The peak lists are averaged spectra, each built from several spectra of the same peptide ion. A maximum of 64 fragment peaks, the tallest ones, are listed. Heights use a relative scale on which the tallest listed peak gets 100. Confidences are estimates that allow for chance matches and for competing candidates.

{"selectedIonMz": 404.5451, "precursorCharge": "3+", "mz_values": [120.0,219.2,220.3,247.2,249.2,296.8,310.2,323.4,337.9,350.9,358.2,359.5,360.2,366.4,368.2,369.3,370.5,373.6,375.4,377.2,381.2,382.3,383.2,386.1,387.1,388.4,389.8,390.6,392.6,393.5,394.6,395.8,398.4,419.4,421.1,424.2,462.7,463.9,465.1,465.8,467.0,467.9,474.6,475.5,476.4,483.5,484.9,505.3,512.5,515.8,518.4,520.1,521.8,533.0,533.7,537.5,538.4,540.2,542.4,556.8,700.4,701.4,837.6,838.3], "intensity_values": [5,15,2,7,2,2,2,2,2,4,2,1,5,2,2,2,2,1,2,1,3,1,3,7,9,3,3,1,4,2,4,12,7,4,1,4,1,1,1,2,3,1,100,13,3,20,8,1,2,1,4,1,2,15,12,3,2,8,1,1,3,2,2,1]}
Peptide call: FVQHYLNYK
Estimated confidence: confident
Modified residues: none
Calculated mass: 1210.6135 Da
Intensity explained: 55%
Bonds covered: 7 of 8
From protein: Probable octanoyltransferase (SPAC4F10.05c, O36017)
Residues: 29-37
Species: Schizosaccharomyces pombe
Order not fixed by the main ion series: N7-Y8
Fragment ions:
y3+: 424.2
y4+: 537.5
y5+: 700.4
y5++: 350.9
y6++: 419.4
y7++: 483.5
y8++: 533.0
b2+: 247.2
b8++: 533.7
b3-NH3+: 358.2
a2+: 219.2
y7-H2O++ or y7-NH3++: 474.6
y4+ isotope: 538.4
y5+ isotope: 701.4

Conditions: Organism(s): Schizosaccharomyces pombe. Spectra were acquired by CID fragmentation. Expect fragment mass errors of up to 0.5 m/z.